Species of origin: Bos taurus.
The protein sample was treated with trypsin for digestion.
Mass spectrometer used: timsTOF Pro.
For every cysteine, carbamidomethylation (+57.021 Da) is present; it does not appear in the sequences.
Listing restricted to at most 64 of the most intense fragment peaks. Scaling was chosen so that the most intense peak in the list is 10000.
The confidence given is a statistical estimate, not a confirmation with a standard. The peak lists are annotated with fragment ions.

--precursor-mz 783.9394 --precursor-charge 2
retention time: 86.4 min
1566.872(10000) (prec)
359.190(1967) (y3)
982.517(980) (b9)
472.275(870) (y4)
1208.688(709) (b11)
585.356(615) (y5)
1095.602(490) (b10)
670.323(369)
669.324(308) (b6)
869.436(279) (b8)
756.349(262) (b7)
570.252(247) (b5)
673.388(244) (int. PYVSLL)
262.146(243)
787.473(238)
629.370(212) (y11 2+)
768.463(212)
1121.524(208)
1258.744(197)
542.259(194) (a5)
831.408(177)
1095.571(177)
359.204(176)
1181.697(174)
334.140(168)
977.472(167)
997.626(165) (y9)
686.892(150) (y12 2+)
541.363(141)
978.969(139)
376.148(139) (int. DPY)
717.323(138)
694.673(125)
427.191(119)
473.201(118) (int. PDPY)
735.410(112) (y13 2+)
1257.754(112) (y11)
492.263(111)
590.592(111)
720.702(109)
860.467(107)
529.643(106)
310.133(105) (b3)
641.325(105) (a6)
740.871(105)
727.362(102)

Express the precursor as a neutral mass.
(m/z − 1.00728) × 2 = 1565.864 Da.

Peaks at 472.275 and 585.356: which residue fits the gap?
The gap equals 113.081 and corresponds to leucine or isoleucine (L/I), which has a residue mass of 113.084.

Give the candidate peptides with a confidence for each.
PPDPYVSLLLLPDK
Probability correct: 99%
Other contenders: -

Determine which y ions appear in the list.
y3, y4, y5, y9, y11, y12 and y13.